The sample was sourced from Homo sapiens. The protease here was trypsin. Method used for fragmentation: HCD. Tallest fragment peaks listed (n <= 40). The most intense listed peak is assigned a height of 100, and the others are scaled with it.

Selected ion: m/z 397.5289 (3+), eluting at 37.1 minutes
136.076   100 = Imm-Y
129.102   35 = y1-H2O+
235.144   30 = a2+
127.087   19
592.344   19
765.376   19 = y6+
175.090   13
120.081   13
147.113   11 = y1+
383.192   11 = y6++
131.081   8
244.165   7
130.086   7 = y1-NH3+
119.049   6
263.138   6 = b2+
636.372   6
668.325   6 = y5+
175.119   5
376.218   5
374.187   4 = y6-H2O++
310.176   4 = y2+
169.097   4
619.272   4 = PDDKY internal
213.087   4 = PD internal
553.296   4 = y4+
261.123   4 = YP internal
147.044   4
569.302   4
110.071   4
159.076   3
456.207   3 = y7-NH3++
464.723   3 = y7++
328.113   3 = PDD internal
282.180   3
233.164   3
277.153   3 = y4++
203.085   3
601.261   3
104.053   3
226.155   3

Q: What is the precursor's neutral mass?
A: 1189.565 Da [(m/z − 1.00728) × 3].

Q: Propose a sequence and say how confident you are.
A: YVYPDDKYK, almost certain, 99%

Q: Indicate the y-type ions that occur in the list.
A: y1, y2, y4, y5, y6 and y7.

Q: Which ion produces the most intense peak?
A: Ion Imm-Y is the peak at m/z 136.076: the immonium ion of tyrosine.